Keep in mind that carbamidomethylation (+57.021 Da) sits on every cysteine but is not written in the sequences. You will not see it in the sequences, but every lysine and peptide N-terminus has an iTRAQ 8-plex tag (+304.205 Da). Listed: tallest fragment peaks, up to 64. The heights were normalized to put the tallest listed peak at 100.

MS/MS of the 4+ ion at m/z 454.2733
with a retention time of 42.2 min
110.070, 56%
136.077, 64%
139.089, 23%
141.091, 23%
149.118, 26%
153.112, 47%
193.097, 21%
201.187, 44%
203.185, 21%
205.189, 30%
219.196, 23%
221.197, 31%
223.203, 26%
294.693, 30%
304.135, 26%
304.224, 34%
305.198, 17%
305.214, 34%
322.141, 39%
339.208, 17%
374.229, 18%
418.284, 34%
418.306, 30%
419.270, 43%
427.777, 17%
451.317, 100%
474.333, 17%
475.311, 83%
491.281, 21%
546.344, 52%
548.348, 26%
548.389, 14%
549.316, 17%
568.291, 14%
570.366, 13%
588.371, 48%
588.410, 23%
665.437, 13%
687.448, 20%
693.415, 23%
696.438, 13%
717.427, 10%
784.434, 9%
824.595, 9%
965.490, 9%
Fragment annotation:
451.317 → y1 +K
588.371 → y2 +H
294.693 → y2 2+
687.448 → y3 +V
475.311 → b2 +IG
546.344 → b3 +A
693.415 → b4 +F
570.366 → y2-H2O
110.070 → imm. H
136.077 → imm. Y
Leading candidate: IGAFLGYTVHK (99%)
Molecular formula: C72[13C]14H136N20[15N]2O20; Cleavages seen: 6 of 10; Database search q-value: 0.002; Residues the ladder does not order: I1-G2, L5-T8

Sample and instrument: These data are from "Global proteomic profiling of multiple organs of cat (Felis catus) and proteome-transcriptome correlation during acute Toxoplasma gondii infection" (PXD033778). Taxonomy: Felis catus. Experimental condition: time: 7 days post-infection. Proteins were digested with trypsin. Mass spectrometer used: TripleTOF 5600.